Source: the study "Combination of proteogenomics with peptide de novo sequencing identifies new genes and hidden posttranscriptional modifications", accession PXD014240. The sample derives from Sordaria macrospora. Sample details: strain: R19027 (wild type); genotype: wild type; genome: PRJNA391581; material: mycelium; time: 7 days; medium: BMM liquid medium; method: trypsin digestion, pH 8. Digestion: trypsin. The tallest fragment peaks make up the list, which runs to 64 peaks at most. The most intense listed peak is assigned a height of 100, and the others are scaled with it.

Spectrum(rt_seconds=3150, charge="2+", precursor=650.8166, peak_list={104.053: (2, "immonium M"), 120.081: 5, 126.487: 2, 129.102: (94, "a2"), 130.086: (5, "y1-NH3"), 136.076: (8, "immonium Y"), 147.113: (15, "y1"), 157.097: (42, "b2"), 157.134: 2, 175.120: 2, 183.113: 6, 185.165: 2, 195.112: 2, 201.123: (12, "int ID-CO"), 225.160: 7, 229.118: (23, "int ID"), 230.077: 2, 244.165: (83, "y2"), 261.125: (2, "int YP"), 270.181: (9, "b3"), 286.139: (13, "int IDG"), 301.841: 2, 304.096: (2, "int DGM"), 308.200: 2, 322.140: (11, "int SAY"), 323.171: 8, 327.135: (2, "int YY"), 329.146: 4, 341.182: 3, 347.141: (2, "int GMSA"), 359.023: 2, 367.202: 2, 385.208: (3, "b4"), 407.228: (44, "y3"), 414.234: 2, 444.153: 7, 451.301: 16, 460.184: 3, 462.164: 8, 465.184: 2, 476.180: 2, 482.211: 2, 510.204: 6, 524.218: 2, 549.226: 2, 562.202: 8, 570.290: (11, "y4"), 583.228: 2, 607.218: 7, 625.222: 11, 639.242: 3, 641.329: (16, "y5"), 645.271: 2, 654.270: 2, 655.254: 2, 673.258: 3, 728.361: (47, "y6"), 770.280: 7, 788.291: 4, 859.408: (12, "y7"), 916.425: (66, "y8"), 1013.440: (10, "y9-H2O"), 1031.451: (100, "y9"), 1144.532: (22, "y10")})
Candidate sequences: {"GVIDGMSAYYPK": "near certain"}
Modifications: none
Elemental formula: C59H89N13O18S
Theoretical neutral mass: 1299.6169 Da
Precursor error: +1.3 ppm
Observed mass: 1299.619 Da
Termini: one end was not made by the enzyme